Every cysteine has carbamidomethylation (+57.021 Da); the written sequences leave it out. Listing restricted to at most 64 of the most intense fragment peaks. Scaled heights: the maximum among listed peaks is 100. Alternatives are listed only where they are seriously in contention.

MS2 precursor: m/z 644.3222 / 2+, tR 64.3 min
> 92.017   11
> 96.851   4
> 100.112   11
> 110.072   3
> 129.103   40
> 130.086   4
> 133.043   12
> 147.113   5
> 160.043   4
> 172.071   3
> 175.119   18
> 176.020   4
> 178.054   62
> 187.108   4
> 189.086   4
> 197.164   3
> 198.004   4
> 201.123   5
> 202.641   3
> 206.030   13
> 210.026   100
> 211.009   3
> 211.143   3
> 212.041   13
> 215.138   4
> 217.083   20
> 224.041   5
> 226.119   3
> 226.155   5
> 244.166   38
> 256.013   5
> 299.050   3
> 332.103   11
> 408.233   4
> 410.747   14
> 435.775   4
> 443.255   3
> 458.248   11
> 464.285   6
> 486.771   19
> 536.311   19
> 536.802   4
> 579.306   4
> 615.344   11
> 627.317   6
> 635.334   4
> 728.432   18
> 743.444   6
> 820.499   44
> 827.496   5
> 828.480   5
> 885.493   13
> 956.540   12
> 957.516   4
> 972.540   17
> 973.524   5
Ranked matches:
  NGCEVLTNGVPK	99%
Modifications: only the fixed ones | Intensity explained: 24% | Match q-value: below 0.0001 | Taxon: Pseudomonas aeruginosa | Observed mass: 1286.630 Da
Interpreted peaks: [(129.103, "y1-H2O"), (130.086, "y1-NH3"), (133.043, "immonium C(cam)"), (147.113, "y1"), (172.071, "b2"), (226.155, "y2-H2O"), (244.166, "y2"), (332.103, "b3"), (615.344, "y6"), (728.432, "y7"), (827.496, "y8"), (956.540, "y9")]

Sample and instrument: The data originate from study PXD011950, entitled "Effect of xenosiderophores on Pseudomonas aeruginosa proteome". Organism of origin: Pseudomonas aeruginosa PAO1. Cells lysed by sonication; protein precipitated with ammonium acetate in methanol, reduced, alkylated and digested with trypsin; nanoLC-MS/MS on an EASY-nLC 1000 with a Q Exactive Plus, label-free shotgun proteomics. Conditions of this sample: strain: PAO1; material: cell lysate; medium: iron-starvation medium. Protease used: trypsin.